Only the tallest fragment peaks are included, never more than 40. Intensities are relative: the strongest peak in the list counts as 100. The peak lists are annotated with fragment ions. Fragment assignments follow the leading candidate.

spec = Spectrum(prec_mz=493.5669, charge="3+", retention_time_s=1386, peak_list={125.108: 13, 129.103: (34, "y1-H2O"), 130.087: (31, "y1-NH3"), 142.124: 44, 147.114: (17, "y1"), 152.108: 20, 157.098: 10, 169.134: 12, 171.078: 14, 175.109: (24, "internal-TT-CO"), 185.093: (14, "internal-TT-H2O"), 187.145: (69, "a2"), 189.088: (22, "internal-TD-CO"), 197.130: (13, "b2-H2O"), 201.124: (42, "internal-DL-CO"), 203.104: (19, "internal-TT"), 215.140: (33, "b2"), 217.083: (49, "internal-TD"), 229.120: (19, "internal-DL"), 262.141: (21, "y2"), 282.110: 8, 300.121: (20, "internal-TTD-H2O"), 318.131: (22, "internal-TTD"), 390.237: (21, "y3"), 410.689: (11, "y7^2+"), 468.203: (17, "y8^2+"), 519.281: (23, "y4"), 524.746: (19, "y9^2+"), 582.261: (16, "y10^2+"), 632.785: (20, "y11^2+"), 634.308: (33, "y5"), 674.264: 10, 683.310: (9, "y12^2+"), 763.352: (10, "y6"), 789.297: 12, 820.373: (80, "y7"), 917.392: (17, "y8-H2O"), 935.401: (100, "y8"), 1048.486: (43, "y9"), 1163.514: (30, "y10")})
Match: LTTDLDGEDEKDK (prob. 0.99)
PTMs: none
Molecular formula: C60H99N15O28
Monoisotopic mass: 1477.6784 Da
Precursor error: +0.3 ppm
Explained intensity: 86%
Bonds covered: 12 of 12
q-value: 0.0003
Peptide ends: one end was not made by the enzyme
Order not fixed by the main ion series: none

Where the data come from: Digestion enzyme: trypsin. How were the spectra acquired? On Orbitrap Exploris 480, using HCD.